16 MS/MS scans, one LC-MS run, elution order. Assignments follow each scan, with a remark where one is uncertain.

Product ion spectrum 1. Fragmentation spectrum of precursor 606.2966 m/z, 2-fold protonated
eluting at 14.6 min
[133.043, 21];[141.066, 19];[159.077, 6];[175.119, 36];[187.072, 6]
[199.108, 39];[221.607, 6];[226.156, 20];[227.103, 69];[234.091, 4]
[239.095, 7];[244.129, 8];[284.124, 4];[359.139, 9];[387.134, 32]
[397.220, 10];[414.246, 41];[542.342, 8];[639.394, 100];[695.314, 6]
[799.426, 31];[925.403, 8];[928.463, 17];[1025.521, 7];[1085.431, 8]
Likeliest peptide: ADPEC[+57.0215]PKPAAR 99%
Modifications: carbamidomethylation on C5 | Precursor error: +1.8 ppm | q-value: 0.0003 | Species: Equus caballus
Marked peaks: imm(C(cam)) (133.04) | a2+ (159.08) | y1+ (175.12) | b2+ (187.07) | PE-CO internal (199.11) | PK internal (226.16) | PE internal (227.10) | b3+ (284.12) | PEC[+57.0215] internal (387.13) | y4-NH3+ (397.22) | y4+ (414.25) | y5+ (542.34) | y6+ (639.39) | y7+ (799.43) | y8+ (928.46) | y9+ (1025.52)

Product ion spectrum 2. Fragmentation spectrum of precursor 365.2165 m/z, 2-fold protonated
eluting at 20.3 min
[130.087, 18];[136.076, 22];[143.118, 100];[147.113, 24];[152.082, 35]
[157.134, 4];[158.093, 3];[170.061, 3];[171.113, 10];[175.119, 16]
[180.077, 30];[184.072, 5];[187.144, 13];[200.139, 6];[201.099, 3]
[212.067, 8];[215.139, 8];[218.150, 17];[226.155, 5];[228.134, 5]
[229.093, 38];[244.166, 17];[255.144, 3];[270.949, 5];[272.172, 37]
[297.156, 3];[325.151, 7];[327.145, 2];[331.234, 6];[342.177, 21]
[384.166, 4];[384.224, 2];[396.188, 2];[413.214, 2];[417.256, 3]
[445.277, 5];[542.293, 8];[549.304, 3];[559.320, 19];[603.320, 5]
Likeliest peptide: GLNNLAK 90%
Modifications: none | Precursor error: +0.5 ppm | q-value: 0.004 | Species: Equus caballus
Marked peaks: y1-NH3+ (130.09) | a2+ (143.12) | y1+ (147.11) | b2+ (171.11) | y2-H2O+ (200.14) | y2+ (218.15) | y3+ (331.23) | LNN internal (342.18) | NNLA internal (413.21) | y4+ (445.28) | y5-NH3+ (542.29) | y5+ (559.32)

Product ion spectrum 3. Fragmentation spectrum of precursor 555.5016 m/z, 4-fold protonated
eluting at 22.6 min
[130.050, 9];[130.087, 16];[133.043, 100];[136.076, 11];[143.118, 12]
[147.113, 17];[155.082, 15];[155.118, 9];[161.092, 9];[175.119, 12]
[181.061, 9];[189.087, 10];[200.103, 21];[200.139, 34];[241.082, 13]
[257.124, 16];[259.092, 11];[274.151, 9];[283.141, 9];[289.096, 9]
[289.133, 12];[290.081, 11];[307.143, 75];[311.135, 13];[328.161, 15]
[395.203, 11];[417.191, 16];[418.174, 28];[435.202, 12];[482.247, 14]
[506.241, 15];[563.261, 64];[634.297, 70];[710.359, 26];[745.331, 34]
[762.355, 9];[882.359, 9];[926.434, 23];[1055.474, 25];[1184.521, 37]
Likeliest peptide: EDTASKMLNSSEGETQSNYK 60%
Marked peaks: y1-NH3+ (130.09) | imm(Y) (136.08) | y1+ (147.11) | y7++ (435.20) | b7-H2O+ (745.33) | y8+ (926.43) | y9+ (1055.47)

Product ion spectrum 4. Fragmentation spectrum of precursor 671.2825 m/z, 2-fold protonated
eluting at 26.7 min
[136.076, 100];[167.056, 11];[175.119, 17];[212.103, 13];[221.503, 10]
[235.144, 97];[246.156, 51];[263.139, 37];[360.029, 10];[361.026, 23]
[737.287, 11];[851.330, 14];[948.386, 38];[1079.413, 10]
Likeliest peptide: YVMPNC[+57.0215]ESDAR 99%
Modifications: carbamidomethylation on C6 | Precursor error: +1.1 ppm | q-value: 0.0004 | Species: Equus caballus
Marked peaks: imm(Y) (136.08) | y1+ (175.12) | PN internal (212.10) | a2+ (235.14) | y2+ (246.16) | b2+ (263.14) | y6+ (737.29) | y7+ (851.33) | y8+ (948.39)

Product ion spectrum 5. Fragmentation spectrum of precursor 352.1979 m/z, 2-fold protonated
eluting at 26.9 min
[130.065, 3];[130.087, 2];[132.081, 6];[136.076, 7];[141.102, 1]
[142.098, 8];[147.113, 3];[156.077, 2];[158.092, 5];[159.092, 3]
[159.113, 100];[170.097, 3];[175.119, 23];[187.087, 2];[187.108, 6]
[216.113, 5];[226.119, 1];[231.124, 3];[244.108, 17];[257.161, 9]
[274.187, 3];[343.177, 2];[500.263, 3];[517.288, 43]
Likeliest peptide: unassigned

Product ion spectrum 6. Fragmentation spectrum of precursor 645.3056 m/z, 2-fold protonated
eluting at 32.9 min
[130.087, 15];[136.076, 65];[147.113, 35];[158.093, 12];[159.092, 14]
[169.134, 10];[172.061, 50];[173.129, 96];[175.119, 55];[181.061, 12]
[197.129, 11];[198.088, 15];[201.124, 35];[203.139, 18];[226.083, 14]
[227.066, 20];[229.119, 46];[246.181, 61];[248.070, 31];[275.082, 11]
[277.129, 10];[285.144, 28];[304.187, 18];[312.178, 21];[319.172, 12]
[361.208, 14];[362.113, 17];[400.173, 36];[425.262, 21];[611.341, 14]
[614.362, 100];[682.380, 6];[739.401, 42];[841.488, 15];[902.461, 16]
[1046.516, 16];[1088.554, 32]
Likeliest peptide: QDGSYGAWLHR 99%
Modifications: none | Precursor error: +1.4 ppm | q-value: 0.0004 | Species: Equus caballus
Marked peaks: imm(Y) (136.08) | y1-NH3+ (158.09) | imm(W) (159.09) | y1+ (175.12) | b2-H2O+ (226.08) | b2-NH3+ (227.07) | y2+ (312.18) | y3+ (425.26) | y4+ (611.34) | y5+ (682.38) | y6+ (739.40) | y7+ (902.46) | y9+ (1046.52)

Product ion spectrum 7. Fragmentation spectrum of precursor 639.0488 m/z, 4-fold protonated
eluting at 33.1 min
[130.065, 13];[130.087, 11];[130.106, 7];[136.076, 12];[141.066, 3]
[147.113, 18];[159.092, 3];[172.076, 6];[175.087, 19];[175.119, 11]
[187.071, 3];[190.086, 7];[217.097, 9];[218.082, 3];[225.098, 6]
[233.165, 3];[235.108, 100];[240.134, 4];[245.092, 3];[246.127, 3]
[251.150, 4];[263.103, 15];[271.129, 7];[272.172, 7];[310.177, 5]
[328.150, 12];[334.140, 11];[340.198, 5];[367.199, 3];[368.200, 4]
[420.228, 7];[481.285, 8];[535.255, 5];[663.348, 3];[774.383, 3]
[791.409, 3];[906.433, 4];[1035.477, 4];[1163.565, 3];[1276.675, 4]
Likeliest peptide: DFADFIHSSNQQKEDQKDC[+57.0215]IK 99%
Modifications: carbamidomethylation on C19 | Precursor error: +2.3 ppm | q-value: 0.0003 | Species: Equus caballus
Marked peaks: y1-NH3+ (130.09) | y1+ (147.11) | AD internal (187.07) | HS internal (225.10) | a2+ (235.11) | b2-H2O+ (245.09) | IH internal (251.15) | b2+ (263.10) | b3+ (334.14) | y3+ (420.23) | y4+ (535.26) | y5+ (663.35) | y6-NH3+ (774.38) | y6+ (791.41) | y7+ (906.43) | y8+ (1035.48) | y9+ (1163.57)

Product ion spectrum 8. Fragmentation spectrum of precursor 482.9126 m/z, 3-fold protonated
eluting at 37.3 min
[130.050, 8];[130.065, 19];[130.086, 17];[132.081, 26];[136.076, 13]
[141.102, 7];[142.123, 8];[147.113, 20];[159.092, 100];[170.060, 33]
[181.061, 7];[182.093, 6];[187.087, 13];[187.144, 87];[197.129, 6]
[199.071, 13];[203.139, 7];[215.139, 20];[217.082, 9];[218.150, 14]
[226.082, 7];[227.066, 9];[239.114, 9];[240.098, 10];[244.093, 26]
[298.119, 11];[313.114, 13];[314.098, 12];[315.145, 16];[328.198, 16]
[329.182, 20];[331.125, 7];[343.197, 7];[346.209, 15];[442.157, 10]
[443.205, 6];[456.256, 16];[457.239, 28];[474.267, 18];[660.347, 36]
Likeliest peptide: TIQDSEIWQQAK 99%
Modifications: none | Precursor error: +0.6 ppm | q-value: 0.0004
Marked peaks: y1-NH3+ (130.09) | y1+ (147.11) | imm(W) (159.09) | a2+ (187.14) | b2-H2O+ (197.13) | SE-H2O internal (199.07) | b2+ (215.14) | SE internal (217.08) | y2+ (218.15) | QD internal (244.09) | QDS-H2O internal (313.11) | WQ internal (315.15) | y3-H2O+ (328.20) | y3-NH3+ (329.18) | QDS internal (331.13) | b3+ (343.20) | y3+ (346.21) | WQQ internal (443.21) | y4-H2O+ (456.26) | y4-NH3+ (457.24) | y4+ (474.27) | y5+ (660.35)

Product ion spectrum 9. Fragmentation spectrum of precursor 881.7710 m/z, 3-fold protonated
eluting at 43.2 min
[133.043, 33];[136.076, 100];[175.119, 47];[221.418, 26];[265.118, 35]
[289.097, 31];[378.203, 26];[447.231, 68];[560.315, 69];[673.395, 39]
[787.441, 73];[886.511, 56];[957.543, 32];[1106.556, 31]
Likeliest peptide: ISGVALHDQGQYEC[+57.0215]QAVNIIGSQR 90%
Modifications: carbamidomethylation on C14 | Precursor error: +1.5 ppm | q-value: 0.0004 | Species: Equus caballus
Marked peaks: imm(C(cam)) (133.04) | imm(Y) (136.08) | y1+ (175.12) | C[+57.0215]Q internal (289.10) | y4+ (447.23) | y5+ (560.32) | y6+ (673.40) | y7+ (787.44) | y8+ (886.51) | y9+ (957.54) | b11+ (1106.56)

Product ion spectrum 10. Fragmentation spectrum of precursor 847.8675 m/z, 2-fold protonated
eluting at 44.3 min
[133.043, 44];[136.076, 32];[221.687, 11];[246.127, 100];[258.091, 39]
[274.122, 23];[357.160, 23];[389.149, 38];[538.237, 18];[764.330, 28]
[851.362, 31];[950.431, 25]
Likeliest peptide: C[+57.0215]LDPC[+57.0215]VVSPEMMEK 90%
Modifications: carbamidomethylation on C1 and carbamidomethylation on C5 | Precursor error: +1.2 ppm | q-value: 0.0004 | Species: Equus caballus
Marked peaks: a1+ (133.04) | a2+ (246.13) | PC[+57.0215] internal (258.09) | b2+ (274.12) | PC[+57.0215]V internal (357.16) | b3+ (389.15) | y4+ (538.24) | y6+ (764.33) | y7+ (851.36) | y8+ (950.43)

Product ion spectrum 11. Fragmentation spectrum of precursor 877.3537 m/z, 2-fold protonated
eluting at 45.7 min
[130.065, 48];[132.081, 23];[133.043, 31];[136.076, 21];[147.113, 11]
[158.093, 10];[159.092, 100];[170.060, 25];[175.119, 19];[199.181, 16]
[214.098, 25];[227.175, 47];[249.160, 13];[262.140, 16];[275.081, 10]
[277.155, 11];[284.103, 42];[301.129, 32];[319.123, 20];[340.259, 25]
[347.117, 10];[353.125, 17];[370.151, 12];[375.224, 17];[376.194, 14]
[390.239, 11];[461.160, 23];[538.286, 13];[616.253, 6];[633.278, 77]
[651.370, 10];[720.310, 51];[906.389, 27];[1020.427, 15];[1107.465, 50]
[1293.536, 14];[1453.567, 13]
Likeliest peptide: WNC[+57.0215]WSNWSPC[+57.0215]SGGR 99%
Modifications: carbamidomethylation on C3 and carbamidomethylation on C10 | Precursor error: +2.5 ppm | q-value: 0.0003 | Species: Equus caballus
Marked peaks: imm(C(cam)) (133.04) | y1-NH3+ (158.09) | imm(W) (159.09) | y1+ (175.12) | NC[+57.0215] internal (275.08) | b2-NH3+ (284.10) | b2+ (301.13) | C[+57.0215]W-CO internal (319.12) | C[+57.0215]W internal (347.12) | y4+ (376.19) | b3+ (461.16) | y6-NH3+ (616.25) | y6+ (633.28) | y7+ (720.31) | y8+ (906.39) | y9+ (1020.43) | y10+ (1107.47) | y11+ (1293.54) | y12+ (1453.57)

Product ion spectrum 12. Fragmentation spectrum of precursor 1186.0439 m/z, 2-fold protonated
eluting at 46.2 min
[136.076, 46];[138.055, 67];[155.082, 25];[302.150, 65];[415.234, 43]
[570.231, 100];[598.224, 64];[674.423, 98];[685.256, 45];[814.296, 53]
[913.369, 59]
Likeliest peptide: [-17.0265]-QEYGHSEVVEC[+57.0215]VC[+57.0215]HPGFLLK 90%
Modifications: cyclisation to pyroglutamate on the N-terminus, carbamidomethylation on C11 and carbamidomethylation on C13 | Precursor error: -1.7 ppm | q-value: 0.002 | Species: Equus caballus
Marked peaks: imm(Y) (136.08) | PG internal (155.08) | PGF internal (302.15) | PGFL internal (415.23) | a5+ (570.23) | b5+ (598.22) | y6+ (674.42) | b6+ (685.26) | b7+ (814.30) | b8+ (913.37)

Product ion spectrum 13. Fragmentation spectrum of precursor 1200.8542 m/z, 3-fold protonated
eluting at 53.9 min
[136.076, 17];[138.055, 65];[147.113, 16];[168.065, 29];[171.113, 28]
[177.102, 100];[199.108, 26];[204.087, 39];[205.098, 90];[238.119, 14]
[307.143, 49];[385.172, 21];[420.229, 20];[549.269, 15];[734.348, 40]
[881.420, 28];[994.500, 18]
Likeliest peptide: GFVPTGESSYDGDGENYKDADEC[+57.0215]LLFGQEIC[+57.0215]K 90%
Modifications: carbamidomethylation on C23 and carbamidomethylation on C31 | Precursor error: +1.8 ppm | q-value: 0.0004 | Species: Equus caballus
Marked peaks: imm(Y) (136.08) | y1+ (147.11) | PT-CO internal (171.11) | a2+ (177.10) | PT internal (199.11) | b2+ (205.10) | y2+ (307.14) | PTGE internal (385.17) | y3+ (420.23) | y4+ (549.27) | y6+ (734.35) | y7+ (881.42) | y8+ (994.50)

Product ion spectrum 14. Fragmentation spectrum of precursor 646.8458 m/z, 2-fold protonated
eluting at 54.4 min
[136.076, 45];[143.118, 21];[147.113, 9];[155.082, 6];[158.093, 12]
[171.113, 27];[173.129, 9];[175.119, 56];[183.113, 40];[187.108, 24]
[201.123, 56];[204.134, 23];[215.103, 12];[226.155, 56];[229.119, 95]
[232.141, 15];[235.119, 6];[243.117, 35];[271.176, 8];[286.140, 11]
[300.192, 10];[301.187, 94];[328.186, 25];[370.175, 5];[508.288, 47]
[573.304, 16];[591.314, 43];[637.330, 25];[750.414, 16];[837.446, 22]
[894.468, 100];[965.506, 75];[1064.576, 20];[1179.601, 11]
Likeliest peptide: LDVAGSLEGYLR 99%
Modifications: none | Precursor error: -0.1 ppm | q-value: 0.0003 | Species: Equus caballus
Marked peaks: imm(Y) (136.08) | VA-CO internal (143.12) | y1-NH3+ (158.09) | VA internal (171.11) | y1+ (175.12) | DV-CO internal (187.11) | a2+ (201.12) | DV internal (215.10) | b2+ (229.12) | y2-NH3+ (271.18) | DVA internal (286.14) | a3+ (300.19) | b3+ (328.19) | y4+ (508.29) | y5+ (637.33) | y6+ (750.41) | y7+ (837.45) | y8+ (894.47) | y9+ (965.51) | y10+ (1064.58) | y11+ (1179.60)

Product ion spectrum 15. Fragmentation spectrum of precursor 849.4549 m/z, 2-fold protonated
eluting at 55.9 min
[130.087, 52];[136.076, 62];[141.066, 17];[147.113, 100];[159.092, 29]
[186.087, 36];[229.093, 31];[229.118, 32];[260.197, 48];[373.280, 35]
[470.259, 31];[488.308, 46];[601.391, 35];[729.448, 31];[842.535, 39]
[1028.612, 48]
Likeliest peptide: ANNNQQWLQIDLLK 99%
Modifications: none | Precursor error: +3.3 ppm | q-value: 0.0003 | Species: Equus caballus
Marked peaks: y1-NH3+ (130.09) | y1+ (147.11) | imm(W) (159.09) | b2+ (186.09) | NN internal (229.09) | ID internal (229.12) | y2+ (260.20) | y3+ (373.28) | LQID internal (470.26) | y4+ (488.31) | y5+ (601.39) | y6+ (729.45) | y7+ (842.54) | y8+ (1028.61)

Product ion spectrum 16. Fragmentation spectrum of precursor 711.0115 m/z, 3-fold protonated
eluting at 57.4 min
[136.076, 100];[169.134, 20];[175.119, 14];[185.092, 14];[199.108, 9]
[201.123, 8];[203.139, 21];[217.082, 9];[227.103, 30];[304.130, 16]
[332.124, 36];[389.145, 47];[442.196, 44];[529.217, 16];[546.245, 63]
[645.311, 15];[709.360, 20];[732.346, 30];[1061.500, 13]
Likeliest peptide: [-17.0265]-QGYGLSPSTPVSELSVPC[+57.0215]NR 90%
Modifications: cyclisation to pyroglutamate on the N-terminus and carbamidomethylation on C18 | Precursor error: +3.5 ppm | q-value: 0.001 | Species: Equus caballus
Marked peaks: imm(Y) (136.08) | y1+ (175.12) | SP internal (185.09) | TP internal (199.11) | LS internal (201.12) | SE internal (217.08) | a3+ (304.13) | b3+ (332.12) | b4+ (389.15) | y4-NH3+ (529.22) | y4+ (546.25) | y5+ (645.31) | y6+ (732.35) | y9+ (1061.50)

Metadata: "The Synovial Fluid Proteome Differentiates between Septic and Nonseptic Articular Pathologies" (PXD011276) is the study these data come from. Biological source: Equus caballus. Sample conditions: material: synovial fluid; health: osteoarthritis; extract: ProteoMiner low-abundance protein enrichment, on-bead tryptic digest. Digestion of the proteins employed trypsin. The peptides were measured on Q Exactive.